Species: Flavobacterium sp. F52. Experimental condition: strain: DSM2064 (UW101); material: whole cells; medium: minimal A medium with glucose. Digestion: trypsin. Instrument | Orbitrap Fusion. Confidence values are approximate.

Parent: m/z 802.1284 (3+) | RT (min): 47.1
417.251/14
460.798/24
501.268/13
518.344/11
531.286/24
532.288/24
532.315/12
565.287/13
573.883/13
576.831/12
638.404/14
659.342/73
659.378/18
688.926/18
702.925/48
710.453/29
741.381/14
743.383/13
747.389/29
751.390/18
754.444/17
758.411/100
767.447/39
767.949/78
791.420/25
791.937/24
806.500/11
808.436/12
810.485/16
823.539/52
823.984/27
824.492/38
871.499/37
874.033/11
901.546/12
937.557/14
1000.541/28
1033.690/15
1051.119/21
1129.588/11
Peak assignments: 417.251 -> y3+ | 460.798 -> b9++ | 531.286 -> y4+ | 565.287 -> y9++ | 573.883 -> b11++ | 638.404 -> b12++ | 659.342 -> y5+ | 702.925 -> b13++ | 710.453 -> b7+ | 741.381 -> y6-NH3+ | 758.411 -> y6+ | 767.447 -> b14++ | 791.420 -> y13++ | 806.500 -> b8-NH3+ | 823.539 -> b8+ | 823.984 -> b15++ | 824.492 -> b15++ iso1 | 871.499 -> y7+ | 937.557 -> b17++ | 1000.541 -> y8+ | 1033.690 -> b10+ | 1051.119 -> b19++ | 1129.588 -> y9+
Best match: KLQVGAILPLIEEEIVQNIER - 99%
Modifications: none; Theoretical neutral mass: 2403.3737 Da; Precursor mass error: -4.3 ppm; Intensity explained: 67%; Measured neutral mass: 2403.363 Da; Order not shown by the fragments: K1-I7, E20-R21